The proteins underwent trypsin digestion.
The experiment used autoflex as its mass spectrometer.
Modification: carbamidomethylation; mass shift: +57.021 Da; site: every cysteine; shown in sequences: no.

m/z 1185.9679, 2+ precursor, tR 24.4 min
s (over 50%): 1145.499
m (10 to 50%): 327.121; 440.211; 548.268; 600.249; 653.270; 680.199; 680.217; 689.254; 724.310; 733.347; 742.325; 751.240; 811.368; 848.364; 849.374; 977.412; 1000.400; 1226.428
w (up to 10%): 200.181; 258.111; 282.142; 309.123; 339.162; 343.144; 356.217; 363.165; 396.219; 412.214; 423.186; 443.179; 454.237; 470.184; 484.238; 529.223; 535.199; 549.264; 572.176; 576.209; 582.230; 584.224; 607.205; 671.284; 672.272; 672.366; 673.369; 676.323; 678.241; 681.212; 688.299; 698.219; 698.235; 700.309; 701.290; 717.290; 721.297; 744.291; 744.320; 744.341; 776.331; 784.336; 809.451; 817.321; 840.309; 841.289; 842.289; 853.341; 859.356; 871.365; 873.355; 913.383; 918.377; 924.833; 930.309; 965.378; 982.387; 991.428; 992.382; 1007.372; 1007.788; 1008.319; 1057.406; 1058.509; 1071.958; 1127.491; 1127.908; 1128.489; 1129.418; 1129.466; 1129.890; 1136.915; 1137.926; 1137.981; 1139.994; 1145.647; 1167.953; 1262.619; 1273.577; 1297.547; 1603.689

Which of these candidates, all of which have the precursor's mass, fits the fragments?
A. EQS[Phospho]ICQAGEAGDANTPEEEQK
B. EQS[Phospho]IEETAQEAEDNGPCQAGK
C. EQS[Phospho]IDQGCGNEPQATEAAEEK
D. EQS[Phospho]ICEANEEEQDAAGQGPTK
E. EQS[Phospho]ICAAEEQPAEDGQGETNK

EQS[Phospho]ICAAEEQPAEDGQGETNK, option E.

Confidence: secure, 99%
Labelled peaks: y5 (548.268); y6 (676.323); y7 (733.347); y8 (848.364); y9 (977.412); y11 (1145.499); y12 (1273.577); y19²⁺ (1057.406); b2 (258.111); b5 (698.219); b7 (840.309); b10 (1226.428); y11-H2O (1127.491); y11-NH3 (1128.489); b4-H3PO4 (440.211); b5-H3PO4 (600.249); b5-H2O (680.217); b6-H3PO4 (671.284); b6-H2O (751.240); b7-H3PO4 (742.325); b8-H3PO4 (871.365); b9-H3PO4 (1000.400); int. PAEDG (470.184); y8 13C (849.374)